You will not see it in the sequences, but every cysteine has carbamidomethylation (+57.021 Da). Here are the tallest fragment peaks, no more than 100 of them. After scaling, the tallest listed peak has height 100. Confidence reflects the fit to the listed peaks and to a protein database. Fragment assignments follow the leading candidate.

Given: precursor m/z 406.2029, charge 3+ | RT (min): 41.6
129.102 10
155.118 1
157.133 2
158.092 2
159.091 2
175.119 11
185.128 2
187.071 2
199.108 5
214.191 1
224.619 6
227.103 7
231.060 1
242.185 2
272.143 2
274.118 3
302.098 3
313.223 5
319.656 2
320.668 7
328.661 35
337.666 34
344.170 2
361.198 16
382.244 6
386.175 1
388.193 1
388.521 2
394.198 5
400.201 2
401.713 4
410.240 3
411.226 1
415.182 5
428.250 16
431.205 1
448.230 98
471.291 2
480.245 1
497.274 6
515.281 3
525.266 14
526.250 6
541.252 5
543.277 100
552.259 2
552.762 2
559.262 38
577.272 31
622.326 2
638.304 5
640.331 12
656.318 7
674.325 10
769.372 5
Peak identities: 175.119 y1 +R | 361.198 y2 +W | 448.230 y3 +S | 224.619 y3^2+ | 577.272 y4 +E | 674.325 y5 +P | 337.666 y5^2+ | 242.185 b2 +KL | 313.223 b3 +A | 428.250 b4 +D | 543.277 b5 +D | 272.143 b5^2+ | 640.331 b6 +P | 320.668 b6^2+ | 769.372 b7 +E | 158.092 y1-NH3 | 344.170 y2-NH3 | 431.205 y3-NH3 | 559.262 y4-H2O | 656.318 y5-H2O | 328.661 y5-H2O^2+ | 386.175 y6-H2O^2+ | 410.240 b4-H2O | 411.226 b4-NH3 | 525.266 b5-H2O | 526.250 b5-NH3 | 214.191 a2 | 515.281 a5 | 400.201 precursor-H2O^3+ | 157.133 internal-LA-CO | 185.128 internal-LA | 187.071 internal-AD | 199.108 internal-PE-CO | 227.103 internal-PE | 231.060 internal-DD | 274.118 internal-SW | 302.098 internal-ADD | 415.182 internal-LADD | 159.091 imm W
Proposed sequence: KLADDPESWR [0.99]
Modified residues: none
Precursor mass error: -1.3 ppm
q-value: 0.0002
Source protein: Pre-mRNA-splicing factor ATP-dependent RNA helicase-like protein cdc28 (cdc28, Q10752)
Protein's organism: Schizosaccharomyces pombe
Observed mass: 1215.587 Da
Stretches of unproven order: K1-L2

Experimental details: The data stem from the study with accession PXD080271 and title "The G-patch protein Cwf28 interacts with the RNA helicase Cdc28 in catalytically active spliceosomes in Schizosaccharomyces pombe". Biological source: Schizosaccharomyces pombe. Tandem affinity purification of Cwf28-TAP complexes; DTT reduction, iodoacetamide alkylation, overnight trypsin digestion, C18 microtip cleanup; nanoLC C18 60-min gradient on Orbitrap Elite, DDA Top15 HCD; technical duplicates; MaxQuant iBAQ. Sample conditions: strain: h- cwf28-TAP::KanMX4; genotype: Cwf28 C-terminally TAP-tagged; material: tandem affinity purification eluate from cells; treatment: bait: Cwf28-TAP; medium: YE + 5S, 32 °C; extract: tandem affinity purification, tryptic digest. Digested with trypsin. Fragmentation by HCD; spectra measured on LTQ Orbitrap Elite.